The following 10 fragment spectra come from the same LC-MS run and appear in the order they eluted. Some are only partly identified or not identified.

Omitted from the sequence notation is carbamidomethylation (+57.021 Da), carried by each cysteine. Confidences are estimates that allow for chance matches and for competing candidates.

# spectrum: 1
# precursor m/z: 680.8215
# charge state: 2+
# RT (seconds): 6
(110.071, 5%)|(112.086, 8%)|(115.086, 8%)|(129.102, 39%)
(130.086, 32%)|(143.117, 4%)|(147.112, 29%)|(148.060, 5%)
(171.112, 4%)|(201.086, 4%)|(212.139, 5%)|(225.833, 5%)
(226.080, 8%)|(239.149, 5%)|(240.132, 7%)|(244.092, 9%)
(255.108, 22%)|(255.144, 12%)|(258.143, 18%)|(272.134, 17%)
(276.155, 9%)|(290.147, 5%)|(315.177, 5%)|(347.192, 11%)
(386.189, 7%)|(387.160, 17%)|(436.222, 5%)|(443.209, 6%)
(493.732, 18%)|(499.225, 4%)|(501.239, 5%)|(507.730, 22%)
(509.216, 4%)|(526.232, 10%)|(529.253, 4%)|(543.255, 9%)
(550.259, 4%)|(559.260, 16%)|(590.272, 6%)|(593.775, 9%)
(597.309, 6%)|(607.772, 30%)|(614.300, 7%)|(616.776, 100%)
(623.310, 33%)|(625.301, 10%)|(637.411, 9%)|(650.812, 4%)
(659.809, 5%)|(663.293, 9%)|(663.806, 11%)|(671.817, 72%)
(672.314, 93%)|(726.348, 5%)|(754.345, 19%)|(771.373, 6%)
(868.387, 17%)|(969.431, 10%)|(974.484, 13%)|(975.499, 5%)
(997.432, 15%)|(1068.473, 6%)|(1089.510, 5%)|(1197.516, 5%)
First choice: DRDRVENEAEK, 99%
Monoisotopic mass: 1359.6379 Da
Precursor mass error: -6.9 ppm
Explained intensity: 67%
Residues whose order the peaks leave open: V5-E6
Peak assignments: 672.314: parent-NH3 2+; 671.817: parent-H2O 2+; 129.102: y1-H2O; 623.310: y10 2+; 130.086: y1-NH3; 607.772: b10 2+; 147.112: y1; 255.108: b2-NH3; 507.730: b8 2+; 754.345: b6-NH3; 258.143: y2-H2O; 387.160: b3; 868.387: b7-NH3; 272.134: b2; 997.432: b8-NH3; 974.484: y8; 347.192: y3; 526.232: b4-NH3; 625.301: b5-NH3; 543.255: b4; 244.092: int. EN; 276.155: y2; 112.086: immonium R-NH3; 226.080: int. EN-H2O; 614.300: y10-H2O 2+; 386.189: b6 2+; 443.209: b7 2+; 771.373: b6; 590.272: y5; 1068.473: b9-NH3; 1089.510: y9; 1197.516: b10-NH3; 201.086: int. EA

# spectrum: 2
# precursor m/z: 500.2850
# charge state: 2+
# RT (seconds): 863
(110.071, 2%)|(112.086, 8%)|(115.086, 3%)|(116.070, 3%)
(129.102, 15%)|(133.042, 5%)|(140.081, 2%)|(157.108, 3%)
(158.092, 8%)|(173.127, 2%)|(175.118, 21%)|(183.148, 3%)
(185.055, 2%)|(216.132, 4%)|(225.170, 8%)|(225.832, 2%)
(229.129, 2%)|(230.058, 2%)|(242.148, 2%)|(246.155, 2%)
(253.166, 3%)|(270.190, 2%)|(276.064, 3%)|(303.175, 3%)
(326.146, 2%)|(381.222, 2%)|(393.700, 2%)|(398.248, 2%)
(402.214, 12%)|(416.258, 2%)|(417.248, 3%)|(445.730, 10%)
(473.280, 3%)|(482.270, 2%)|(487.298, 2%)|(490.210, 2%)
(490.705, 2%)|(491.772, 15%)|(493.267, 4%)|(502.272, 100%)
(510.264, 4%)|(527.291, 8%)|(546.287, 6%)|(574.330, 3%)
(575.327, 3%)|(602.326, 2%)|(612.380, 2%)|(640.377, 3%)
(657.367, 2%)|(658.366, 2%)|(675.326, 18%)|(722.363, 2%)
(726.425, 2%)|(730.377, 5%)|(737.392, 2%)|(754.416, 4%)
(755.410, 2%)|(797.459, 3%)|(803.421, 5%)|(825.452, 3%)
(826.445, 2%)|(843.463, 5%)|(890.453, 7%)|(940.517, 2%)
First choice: RLQELNAR, 99%
Monoisotopic mass: 998.5621 Da
Precursor mass error: -6.7 ppm
Explained intensity: 31%
Residues whose order the peaks leave open: none
Peak assignments: 175.118: y1; 491.772: parent-NH3 2+; 527.291: b4; 158.092: y1-NH3; 112.086: immonium R-NH3; 843.463: y7; 730.377: y6; 754.416: b6; 510.264: b4-NH3; 473.280: y4; 797.459: a7; 253.166: b2-NH3; 157.108: y1-H2O; 640.377: b5; 825.452: b7; 398.248: b3; 270.190: b2; 602.326: y5; 229.129: y2-NH3; 246.155: y2; 381.222: b3-NH3; 737.392: b6-NH3; 826.445: y7-NH3; 612.380: a5; 726.425: a6

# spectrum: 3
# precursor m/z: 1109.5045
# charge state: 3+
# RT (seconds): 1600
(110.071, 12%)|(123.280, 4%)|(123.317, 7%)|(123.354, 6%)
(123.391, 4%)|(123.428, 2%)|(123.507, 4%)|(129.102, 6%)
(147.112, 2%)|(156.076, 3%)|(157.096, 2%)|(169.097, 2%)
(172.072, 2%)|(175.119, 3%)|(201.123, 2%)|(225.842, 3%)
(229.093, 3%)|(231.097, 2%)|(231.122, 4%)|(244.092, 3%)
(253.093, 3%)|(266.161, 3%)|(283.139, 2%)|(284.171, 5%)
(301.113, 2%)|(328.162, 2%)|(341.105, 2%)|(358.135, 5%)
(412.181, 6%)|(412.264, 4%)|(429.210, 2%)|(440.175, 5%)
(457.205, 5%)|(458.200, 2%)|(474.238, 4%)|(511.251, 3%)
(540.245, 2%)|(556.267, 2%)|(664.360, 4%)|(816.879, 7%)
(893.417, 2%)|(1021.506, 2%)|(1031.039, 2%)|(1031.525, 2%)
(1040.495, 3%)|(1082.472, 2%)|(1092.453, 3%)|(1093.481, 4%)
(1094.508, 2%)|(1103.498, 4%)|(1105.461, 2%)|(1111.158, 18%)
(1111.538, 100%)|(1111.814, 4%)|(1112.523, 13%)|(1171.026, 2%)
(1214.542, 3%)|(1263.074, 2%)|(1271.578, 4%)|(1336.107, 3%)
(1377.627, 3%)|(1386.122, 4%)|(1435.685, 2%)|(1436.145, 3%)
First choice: VGGNEVTELSTGSSGHDSSLFEDKNDHDKHK, 90%
Monoisotopic mass: 3325.5083 Da
Precursor mass error: -5.0 ppm
Explained intensity: 25%
Residues whose order the peaks leave open: V1-G2, G3-N4, T7-L9, T11-D23, N25-D26, H27-D28
Peak assignments: 110.071: immonium H; 129.102: a2; 358.135: int. GGNE; 440.175: b5-NH3; 457.205: b5; 284.171: y2; 1386.122: y25 2+; 1103.498: parent-H2O 3+; 664.360: y5; 412.264: y3; 266.161: y2-H2O; 1214.542: y22 2+; 1377.627: y25-NH3 2+; 229.093: int. GGN; 1021.506: y8; 157.096: b2; 328.162: b4; 1171.026: y21 2+; 301.113: int. GNE; 429.210: a5; 556.267: b6; 1435.685: y26 2+; 893.417: y7; 147.112: y1

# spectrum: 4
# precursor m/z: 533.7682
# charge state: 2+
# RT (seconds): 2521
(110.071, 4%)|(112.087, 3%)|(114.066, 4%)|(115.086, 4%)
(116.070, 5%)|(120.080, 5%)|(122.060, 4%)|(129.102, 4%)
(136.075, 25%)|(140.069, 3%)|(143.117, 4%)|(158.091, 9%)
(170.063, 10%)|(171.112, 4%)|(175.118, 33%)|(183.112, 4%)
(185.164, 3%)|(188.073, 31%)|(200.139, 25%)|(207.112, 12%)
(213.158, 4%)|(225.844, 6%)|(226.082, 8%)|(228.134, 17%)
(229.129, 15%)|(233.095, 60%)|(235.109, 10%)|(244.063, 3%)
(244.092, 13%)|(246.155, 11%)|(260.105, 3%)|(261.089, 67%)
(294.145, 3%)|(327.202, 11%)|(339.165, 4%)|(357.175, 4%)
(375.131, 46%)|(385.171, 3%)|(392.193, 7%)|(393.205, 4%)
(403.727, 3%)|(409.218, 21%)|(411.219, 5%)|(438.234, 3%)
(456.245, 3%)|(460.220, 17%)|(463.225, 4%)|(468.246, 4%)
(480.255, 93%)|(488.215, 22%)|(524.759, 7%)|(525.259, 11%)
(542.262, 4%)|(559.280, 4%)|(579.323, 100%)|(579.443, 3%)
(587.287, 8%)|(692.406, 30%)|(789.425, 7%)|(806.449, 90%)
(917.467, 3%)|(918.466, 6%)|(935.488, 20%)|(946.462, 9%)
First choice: MENLVAYAR, 99%
Monoisotopic mass: 1065.5277 Da
Precursor mass error: -5.5 ppm
Explained intensity: 84%
Residues whose order the peaks leave open: none
Peak assignments: 579.323: y5; 480.255: y4; 806.449: y7; 261.089: b2; 233.095: a2; 375.131: b3; 175.118: y1; 692.406: y6; 136.075: immonium Y; 200.139: int. NL-CO; 488.215: b4; 409.218: y3; 935.488: y8; 228.134: int. NL; 460.220: a4; 229.129: y2-NH3; 244.092: int. EN; 525.259: parent-NH3 2+; 327.202: int. NLV; 246.155: y2; 158.091: y1-NH3; 226.082: int. EN-H2O; 587.287: b5; 524.759: parent-H2O 2+; 392.193: y3-NH3; 789.425: y7-NH3; 918.466: y8-NH3; 357.175: int. ENL; 143.117: int. VA-CO; 171.112: int. VA; 339.165: int. ENL-H2O; 463.225: y4-NH3; 213.158: int. LV; 468.246: y8 2+; 112.087: immonium R-NH3; 456.245: int. ENLV; 185.164: int. LV-CO; 403.727: y7 2+

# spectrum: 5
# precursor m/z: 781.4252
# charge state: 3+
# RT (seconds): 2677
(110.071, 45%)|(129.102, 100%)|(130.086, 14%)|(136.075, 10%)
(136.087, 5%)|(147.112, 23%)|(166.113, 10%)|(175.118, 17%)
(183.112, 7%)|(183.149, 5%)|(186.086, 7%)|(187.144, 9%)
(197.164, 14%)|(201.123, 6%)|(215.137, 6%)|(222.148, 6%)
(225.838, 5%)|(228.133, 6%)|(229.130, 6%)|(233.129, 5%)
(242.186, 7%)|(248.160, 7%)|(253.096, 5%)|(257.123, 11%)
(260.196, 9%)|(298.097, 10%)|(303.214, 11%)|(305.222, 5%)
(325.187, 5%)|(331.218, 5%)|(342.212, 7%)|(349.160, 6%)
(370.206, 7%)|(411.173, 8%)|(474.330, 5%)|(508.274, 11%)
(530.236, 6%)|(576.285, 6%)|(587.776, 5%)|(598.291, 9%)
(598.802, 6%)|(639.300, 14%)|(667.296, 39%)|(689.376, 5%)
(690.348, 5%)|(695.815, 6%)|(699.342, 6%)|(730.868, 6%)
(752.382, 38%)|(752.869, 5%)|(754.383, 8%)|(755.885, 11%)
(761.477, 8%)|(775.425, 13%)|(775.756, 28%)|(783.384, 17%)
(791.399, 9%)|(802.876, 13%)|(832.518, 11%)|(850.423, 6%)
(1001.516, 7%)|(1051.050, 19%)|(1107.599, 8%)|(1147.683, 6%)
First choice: KIVASSHDHGYTTLATSVTLLK, 99%
Monoisotopic mass: 2341.2642 Da
Precursor mass error: -4.4 ppm
Explained intensity: 49%
Residues whose order the peaks leave open: A4-Y11, T16-V18
Peak assignments: 129.102: y1-H2O; 110.071: immonium H; 775.756: parent-NH3 3+; 147.112: y1; 1051.050: y20 2+; 130.086: y1-NH3; 775.425: parent-H2O 3+; 832.518: y8; 755.885: b14 2+; 136.075: immonium Y; 260.196: y2; 791.399: b15 2+; 187.144: y3 2+; 598.291: b11 2+; 1107.599: y21 2+; 761.477: y7; 242.186: b2; 1001.516: y19 2+; 699.342: b13 2+; 1147.683: y11; 690.348: b13-H2O 2+; 474.330: y4

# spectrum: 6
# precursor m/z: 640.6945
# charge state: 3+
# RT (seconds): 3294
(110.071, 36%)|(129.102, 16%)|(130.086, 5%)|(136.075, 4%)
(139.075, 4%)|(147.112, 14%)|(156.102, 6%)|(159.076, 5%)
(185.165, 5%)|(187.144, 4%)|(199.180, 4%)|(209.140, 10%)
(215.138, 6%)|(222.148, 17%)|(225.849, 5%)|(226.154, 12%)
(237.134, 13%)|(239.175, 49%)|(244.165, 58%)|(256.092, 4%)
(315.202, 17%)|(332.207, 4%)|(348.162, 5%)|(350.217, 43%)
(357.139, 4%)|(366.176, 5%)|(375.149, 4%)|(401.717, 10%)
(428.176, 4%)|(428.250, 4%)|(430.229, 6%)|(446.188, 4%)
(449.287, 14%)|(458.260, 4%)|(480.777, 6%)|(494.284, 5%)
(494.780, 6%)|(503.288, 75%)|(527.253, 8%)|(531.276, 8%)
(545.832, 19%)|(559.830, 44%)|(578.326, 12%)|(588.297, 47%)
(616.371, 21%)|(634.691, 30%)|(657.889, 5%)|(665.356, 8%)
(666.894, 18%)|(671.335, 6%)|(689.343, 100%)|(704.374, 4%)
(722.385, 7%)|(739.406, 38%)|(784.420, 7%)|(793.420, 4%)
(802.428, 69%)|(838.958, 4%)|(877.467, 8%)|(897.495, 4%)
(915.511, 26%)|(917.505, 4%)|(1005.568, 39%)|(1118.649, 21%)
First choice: no reliable match

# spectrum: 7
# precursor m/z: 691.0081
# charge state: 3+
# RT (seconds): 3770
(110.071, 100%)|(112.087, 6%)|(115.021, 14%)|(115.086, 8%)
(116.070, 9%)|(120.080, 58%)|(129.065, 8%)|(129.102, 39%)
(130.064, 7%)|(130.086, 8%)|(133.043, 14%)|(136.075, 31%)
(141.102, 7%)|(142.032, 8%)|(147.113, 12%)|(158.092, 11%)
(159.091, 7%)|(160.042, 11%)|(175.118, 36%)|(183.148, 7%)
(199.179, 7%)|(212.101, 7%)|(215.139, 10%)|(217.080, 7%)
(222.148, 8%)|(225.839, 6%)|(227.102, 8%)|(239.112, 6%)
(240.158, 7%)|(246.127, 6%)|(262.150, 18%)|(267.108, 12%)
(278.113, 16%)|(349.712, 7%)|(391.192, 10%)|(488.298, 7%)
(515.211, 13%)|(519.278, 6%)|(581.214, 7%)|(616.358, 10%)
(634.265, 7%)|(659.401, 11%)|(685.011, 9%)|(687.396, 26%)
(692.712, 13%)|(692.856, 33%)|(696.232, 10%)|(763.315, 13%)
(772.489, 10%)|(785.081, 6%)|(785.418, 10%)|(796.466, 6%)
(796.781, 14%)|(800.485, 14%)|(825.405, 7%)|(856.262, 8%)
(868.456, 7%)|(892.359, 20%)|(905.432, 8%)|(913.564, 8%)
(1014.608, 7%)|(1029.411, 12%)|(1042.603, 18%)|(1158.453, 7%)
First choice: RAFLQAILEHEEQDESR, 99%
Monoisotopic mass: 2070.0130 Da
Precursor mass error: -5.1 ppm
Explained intensity: 52%
Residues whose order the peaks leave open: R1-L4, E12-D14
Peak assignments: 110.071: immonium H; 120.080: immonium F; 175.118: y1; 687.396: b6; 892.359: y7; 262.150: y2; 1042.603: b9; 800.485: b7; 763.315: y6; 515.211: y8 2+; 267.108: int. EH; 1029.411: y8; 158.092: y1-NH3; 659.401: a6; 391.192: y3; 616.358: b5; 685.011: parent-H2O 3+; 913.564: b8; 905.432: b15 2+; 1158.453: y9; 1014.608: a9; 217.080: int. ES; 488.298: b4; 239.112: int. EH-CO; 112.087: immonium R-NH3

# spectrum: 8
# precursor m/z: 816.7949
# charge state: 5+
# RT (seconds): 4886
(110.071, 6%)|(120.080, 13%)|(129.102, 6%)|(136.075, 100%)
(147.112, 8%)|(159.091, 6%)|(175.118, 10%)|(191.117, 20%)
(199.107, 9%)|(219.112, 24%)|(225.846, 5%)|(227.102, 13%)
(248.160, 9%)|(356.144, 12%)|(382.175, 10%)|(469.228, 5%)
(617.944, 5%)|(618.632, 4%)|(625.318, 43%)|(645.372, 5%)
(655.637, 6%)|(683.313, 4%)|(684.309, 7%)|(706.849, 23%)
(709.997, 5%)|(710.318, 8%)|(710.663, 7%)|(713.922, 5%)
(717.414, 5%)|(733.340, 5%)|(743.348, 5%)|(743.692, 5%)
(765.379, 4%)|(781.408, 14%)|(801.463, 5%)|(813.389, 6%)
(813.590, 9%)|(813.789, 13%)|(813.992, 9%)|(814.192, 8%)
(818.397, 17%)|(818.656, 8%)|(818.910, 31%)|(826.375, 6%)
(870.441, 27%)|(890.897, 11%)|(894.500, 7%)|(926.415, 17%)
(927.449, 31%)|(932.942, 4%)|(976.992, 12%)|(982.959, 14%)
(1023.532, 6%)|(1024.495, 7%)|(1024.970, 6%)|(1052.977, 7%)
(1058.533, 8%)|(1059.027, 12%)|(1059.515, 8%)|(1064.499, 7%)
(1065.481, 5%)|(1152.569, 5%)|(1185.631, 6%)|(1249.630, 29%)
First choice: WTNTSHHPEYLVGEEALYVNPLDCYNIHWPIRR, 90%
Monoisotopic mass: 4078.9537 Da
Precursor mass error: -3.8 ppm
Explained intensity: 40%
Residues whose order the peaks leave open: W1-V12, G13-E14, D23-R32
Peak assignments: 136.075: immonium Y; 927.449: y14 2+; 870.441: y13 2+; 926.415: b16 2+; 982.959: b17 2+; 976.992: y15 2+; 1059.027: y16 2+ isotope; 890.897: b15 2+; 175.118: y1; 1058.533: y16 2+; 1064.499: b18 2+; 110.071: immonium H; 655.637: b17 3+; 826.375: b14 2+; 813.389: b21 3+; 159.091: immonium W; 617.944: b16 3+; 733.340: b12 2+; 709.997: b18 3+; 765.379: y11 2+
Another precursor seems to contribute: AFYPEEISSM(ox)VLTK (2+, m/z 815.90): 147.112: y1; 219.112: b2; 248.160: y2; 382.175: b3; 781.408: y7; 1023.532: y9; 1249.630: y11

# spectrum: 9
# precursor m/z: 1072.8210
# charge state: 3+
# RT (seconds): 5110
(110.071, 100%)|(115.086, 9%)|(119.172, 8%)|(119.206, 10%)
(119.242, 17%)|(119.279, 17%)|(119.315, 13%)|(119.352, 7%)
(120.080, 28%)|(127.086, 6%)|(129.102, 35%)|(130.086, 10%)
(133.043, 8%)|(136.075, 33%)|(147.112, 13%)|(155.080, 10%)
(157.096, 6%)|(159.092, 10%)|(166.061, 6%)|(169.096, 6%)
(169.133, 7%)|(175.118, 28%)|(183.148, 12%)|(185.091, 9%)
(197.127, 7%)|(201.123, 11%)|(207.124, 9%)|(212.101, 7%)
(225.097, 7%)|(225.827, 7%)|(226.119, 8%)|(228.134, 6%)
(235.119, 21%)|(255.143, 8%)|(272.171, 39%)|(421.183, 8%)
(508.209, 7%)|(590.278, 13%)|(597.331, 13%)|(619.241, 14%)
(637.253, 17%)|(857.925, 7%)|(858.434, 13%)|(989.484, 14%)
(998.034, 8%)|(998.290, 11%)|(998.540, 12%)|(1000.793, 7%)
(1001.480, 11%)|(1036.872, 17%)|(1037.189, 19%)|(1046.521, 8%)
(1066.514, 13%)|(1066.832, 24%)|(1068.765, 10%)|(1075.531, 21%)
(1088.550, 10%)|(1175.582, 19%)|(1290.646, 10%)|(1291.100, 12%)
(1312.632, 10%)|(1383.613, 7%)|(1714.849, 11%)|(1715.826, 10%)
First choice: ESPHGEPFCLANYPSAFHSVMFNPVEPR, 90%
Monoisotopic mass: 3215.4593 Da
Precursor mass error: -5.6 ppm
Explained intensity: 55%
Residues whose order the peaks leave open: E1-S2, P3-G5, P7-Y13, P14-F17, F22-N23, P24-E26
Peak assignments: 110.071: immonium H; 272.171: y2; 136.075: immonium Y; 175.118: y1; 120.080: immonium F; 1066.832: parent-H2O 3+; 235.119: int. PH; 1175.582: y10; 637.253: b6; 989.484: y8; 619.241: b6-H2O; 858.434: y7; 597.331: y5; 1714.849: y15; 1312.632: y11; 1088.550: y9; 207.124: int. PH-CO; 185.091: int. SP; 255.143: y2-NH3; 421.183: int. PHGE; 133.043: immonium C(cam); 169.133: int. PV-CO; 212.101: int. NP; 508.209: b5; 197.127: int. PV; 1000.793: y26 3+; 225.097: int. HS; 857.925: y15 2+; 157.096: int. SP-CO

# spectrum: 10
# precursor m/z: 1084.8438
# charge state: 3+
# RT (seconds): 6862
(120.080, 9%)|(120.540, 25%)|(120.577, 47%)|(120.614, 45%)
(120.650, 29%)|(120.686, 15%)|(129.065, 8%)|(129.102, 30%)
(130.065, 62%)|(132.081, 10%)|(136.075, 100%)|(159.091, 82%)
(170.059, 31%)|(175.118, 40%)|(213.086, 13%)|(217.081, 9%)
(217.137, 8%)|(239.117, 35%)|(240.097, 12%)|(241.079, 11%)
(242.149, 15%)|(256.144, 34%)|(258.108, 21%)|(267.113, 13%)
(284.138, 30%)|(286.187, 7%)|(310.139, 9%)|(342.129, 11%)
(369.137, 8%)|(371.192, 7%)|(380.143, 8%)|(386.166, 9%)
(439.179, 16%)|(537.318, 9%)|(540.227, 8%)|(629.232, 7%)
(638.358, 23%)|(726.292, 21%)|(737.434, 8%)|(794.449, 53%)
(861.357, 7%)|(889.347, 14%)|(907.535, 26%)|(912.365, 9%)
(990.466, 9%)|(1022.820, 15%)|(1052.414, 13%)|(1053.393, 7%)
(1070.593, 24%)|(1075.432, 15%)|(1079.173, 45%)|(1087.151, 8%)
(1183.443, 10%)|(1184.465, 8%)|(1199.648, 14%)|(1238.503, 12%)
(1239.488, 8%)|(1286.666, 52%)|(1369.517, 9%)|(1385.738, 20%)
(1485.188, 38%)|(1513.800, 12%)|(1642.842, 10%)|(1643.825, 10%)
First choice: WPPDETGEYYMLQEQVSEYLGVTSFKR, 99%
Monoisotopic mass: 3251.5121 Da
Precursor mass error: -0.8 ppm
Explained intensity: 63%
Residues whose order the peaks leave open: P3-E8, L12-Q13, S24-K26
Peak assignments: 136.075: immonium Y; 159.091: immonium W; 794.449: y7; 1286.666: y11; 1079.173: parent-NH3 3+; 175.118: y1; 1485.188: y25 2+; 256.144: a2; 284.138: b2; 907.535: y8; 1070.593: y9; 638.358: y5; 258.108: int. QE; 1385.738: y12; 439.179: int. PPDE; 242.149: int. LQ; 1022.820: y26 3+; 1075.432: b9; 1199.648: y10; 213.086: int. PD; 1238.503: b10; 240.097: int. QE-H2O; 1513.800: y13; 342.129: int. PDE; 1642.842: y14; 537.318: y4; 1369.517: b11; 217.081: int. SE; 990.466: y25 3+; 912.365: b8; 386.166: int. QEQ; 120.080: immonium F; 310.139: int. PPD; 737.434: y6; 540.227: int. PPDET; 380.143: int. SEY; 286.187: y2-NH3; 371.192: int. LQE

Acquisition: The sample derives from Homo sapiens. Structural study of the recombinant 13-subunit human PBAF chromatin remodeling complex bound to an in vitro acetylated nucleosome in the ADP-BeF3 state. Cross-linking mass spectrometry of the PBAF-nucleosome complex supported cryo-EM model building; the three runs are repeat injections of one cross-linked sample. Conditions of this sample: strain: Expi293F; material: purified recombinant PBAF complex bound to acetylated nucleosome; treatment: DSS cross-linking with ADP-BeF3. Digestion: trypsin. Acquisition details: instrument Q Exactive, fragmentation HCD.